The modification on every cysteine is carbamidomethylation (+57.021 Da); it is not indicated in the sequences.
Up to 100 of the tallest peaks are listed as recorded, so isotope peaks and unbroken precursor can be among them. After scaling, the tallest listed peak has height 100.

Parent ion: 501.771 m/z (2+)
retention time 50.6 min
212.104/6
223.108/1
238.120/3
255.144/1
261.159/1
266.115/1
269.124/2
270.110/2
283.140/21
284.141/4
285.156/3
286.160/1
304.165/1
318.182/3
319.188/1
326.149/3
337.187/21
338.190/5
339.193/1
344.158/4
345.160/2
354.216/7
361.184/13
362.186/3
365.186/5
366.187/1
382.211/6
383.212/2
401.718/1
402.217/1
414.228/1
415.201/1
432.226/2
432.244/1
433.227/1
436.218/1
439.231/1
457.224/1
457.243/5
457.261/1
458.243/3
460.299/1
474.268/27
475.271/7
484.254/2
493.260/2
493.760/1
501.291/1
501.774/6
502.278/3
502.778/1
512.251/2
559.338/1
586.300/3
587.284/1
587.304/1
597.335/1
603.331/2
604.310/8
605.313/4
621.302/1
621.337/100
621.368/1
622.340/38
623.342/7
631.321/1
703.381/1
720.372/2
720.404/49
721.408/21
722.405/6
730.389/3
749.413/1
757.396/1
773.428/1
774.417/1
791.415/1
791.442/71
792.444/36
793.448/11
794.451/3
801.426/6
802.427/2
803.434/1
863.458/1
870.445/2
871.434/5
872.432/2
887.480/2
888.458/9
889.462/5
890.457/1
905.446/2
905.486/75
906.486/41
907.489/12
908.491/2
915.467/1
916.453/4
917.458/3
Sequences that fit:
#1 PNAVFLGER [0.99]
Elemental formula: C45H71N13O13 | Calculated monoisotopic mass: 1001.5294 Da | Share of listed intensity explained: 87% | Cleavages seen: 7 of 8 | Neutral mass: 1001.527 Da | Order not shown by the fragments: E8-R9
Peak annotations: 304.165 y2, 361.184 y3, 474.268 y4, 621.337 y5, 720.404 y6, 791.442 y7, 905.486 y8, 212.104 b2, 283.140 b3, 382.211 b4, 344.158 y3-NH3, 457.243 y4-NH3, 603.331 y5-H2O, 604.310 y5-NH3, 703.381 y6-NH3, 773.428 y7-H2O, 774.417 y7-NH3, 887.480 y8-H2O, 888.458 y8-NH3, 266.115 b3-NH3, 365.186 b4-NH3, 512.251 b5-NH3, 255.144 a3, 354.216 a4, 493.260 p-NH3^2, 501.774 p^2, 261.159 internal-FL, 285.156 internal-NAV, 318.182 internal-AVF, 432.226 internal-NAVF, 284.141 b3 isotope, 286.160 internal-NAV isotope, 319.188 internal-AVF isotope, 345.160 y3-NH3 isotope, 362.186 y3 isotope, 366.187 b4-NH3 isotope, 383.212 b4 isotope, 458.243 y4-NH3 isotope, 475.271 y4 isotope, 493.760 p-NH3^2 isotope, 502.278 p^2 isotope, 502.778 p^2 2nd isotope, 605.313 y5-NH3 isotope, 622.340 y5 isotope, 623.342 y5 2nd isotope, 721.408 y6 isotope, 722.405 y6 2nd isotope, 792.444 y7 isotope, 793.448 y7 2nd isotope, 794.451 y7 3rd isotope, 889.462 y8-NH3 isotope, 906.486 y8 isotope, 907.489 y8 2nd isotope, 908.491 y8 3rd isotope

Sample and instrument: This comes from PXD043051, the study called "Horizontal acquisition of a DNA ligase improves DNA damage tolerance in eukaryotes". Species of origin: Adineta vaga. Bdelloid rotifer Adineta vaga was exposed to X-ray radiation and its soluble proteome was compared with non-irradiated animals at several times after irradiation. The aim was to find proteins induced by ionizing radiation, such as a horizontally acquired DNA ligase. Conditions of this sample: material: whole animal soluble protein extract. The digesting enzyme was trypsin. The measurements were made on timsTOF Pro.